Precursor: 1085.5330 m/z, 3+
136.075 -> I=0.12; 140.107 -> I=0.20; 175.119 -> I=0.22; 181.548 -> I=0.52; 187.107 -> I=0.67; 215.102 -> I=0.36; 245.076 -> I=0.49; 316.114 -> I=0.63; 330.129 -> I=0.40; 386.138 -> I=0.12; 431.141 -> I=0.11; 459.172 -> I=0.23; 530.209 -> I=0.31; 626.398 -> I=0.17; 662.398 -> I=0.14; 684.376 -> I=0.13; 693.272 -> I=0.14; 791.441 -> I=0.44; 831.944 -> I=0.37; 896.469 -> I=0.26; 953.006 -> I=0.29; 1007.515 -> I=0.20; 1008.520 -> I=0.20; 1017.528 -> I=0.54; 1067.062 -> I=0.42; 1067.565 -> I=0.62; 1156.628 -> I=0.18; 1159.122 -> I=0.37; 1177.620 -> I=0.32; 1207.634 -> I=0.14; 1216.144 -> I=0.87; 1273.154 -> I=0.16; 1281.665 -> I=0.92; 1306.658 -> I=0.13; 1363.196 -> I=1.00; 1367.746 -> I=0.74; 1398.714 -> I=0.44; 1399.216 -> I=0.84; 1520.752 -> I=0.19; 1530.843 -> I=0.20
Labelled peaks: 175.119 [y1 +R]; 662.398 [y5]; 791.441 [y6 +E]; 1007.515 [y8 +TD]; 1177.620 [y10 +GL]; 1306.658 [y11 +E]; 831.944 [y14 2+ +SRL]; 896.469 [y15 2+ +E]; 953.006 [y16 2+ +L]; 1017.528 [y17 2+ +E]; 1067.062 [y18 2+ +V]; 1159.122 [y19 2+ +K(prop)]; 1216.144 [y20 2+ +N]; 1281.665 [y21 2+ +M]; 1363.196 [y22 2+ +Y]; 1398.714 [y23 2+ +A]; 1520.752 [y25 2+ +DE]; 215.102 [b2 +DV]; 330.129 [b3 +D]; 459.172 [b4 +E]; 530.209 [b5 +A]; 693.272 [b6 +Y]; 1008.520 [y17-H2O 2+]; 1207.634 [y20-NH3 2+]; 1273.154 [y21-NH3 2+]; 187.107 [a2]; 245.076 [internal DE]; 316.114 [internal DEA]; 136.075 [immonium Y]; 1067.565 [y18 2+ isotope]; 1399.216 [y23 2+ isotope]
Candidates:
1. DVDEAYMNK(prop)VELESRLEGLTDEINFLR 90%
PTMs: propionylation on K9 | Elemental formula: C141H224N36O50S | Precursor mass error: -1.3 ppm | Share of listed intensity explained: 84% | Backbone bonds with an ion: 18 of 26 | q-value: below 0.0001 | Protein's organism: Homo sapiens | Precursor neutral mass: 3253.577 Da | Order not fixed by the main ion series: D1-V2, S14-L16, G18-L19, T20-D21, I23-L26

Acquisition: Species listed for the study: Escherichia coli and Homo sapiens. Recorded for this sample: strain: A549; material: cells; treatment: 4% formaldehyde fixation; dose: 1 mM labeling reagent; time: 30 min labeling; medium: Ham's F-12K with 10% FBS. For digestion, trypsin was used. Spectra from Orbitrap Eclipse, fragmentation method HCD.